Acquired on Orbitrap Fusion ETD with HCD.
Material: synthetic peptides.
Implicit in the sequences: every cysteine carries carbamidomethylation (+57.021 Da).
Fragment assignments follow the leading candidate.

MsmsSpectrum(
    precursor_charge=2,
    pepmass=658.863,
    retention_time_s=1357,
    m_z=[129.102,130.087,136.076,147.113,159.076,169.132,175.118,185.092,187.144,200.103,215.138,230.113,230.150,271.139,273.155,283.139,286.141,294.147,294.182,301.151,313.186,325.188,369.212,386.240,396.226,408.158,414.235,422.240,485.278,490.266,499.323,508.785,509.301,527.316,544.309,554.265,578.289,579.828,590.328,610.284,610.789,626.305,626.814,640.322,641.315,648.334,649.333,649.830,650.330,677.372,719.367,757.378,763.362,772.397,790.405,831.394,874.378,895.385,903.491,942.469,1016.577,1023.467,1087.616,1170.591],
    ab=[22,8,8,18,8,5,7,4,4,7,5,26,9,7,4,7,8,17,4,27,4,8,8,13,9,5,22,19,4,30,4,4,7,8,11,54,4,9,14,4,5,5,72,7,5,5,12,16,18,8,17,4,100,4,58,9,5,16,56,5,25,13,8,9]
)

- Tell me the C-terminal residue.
  Lysine, written K.

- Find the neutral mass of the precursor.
  1315.711 Da, from (m/z − 1.00728) × 2.

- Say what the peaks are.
  y7+	790.405
y8+	903.491
b4+	301.151
b3+	230.113
y9+	1016.577
b5+	414.235
y1-H2O+	129.102
y1+	147.113
y6+	719.367
y5+	590.328
a5+	386.240
y10++	544.309
b5-H2O+	396.226
y11++	579.828
b2+	159.076
y10+	1087.616
b6+	527.316
y1-NH3+	130.087
internal GAA	200.103
b6-H2O+	509.301
b4-H2O+	283.139
a4+	273.155
a6+	499.323
internal GAAL	313.186
y9++	508.785
y7-H2O+	772.397
y4-H2O+	485.278

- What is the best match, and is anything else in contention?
  TGAALLAESRAEK (prob. 0.99)

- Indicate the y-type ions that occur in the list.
  y1, y5, y6, y7, y8, y9, y10 and y11.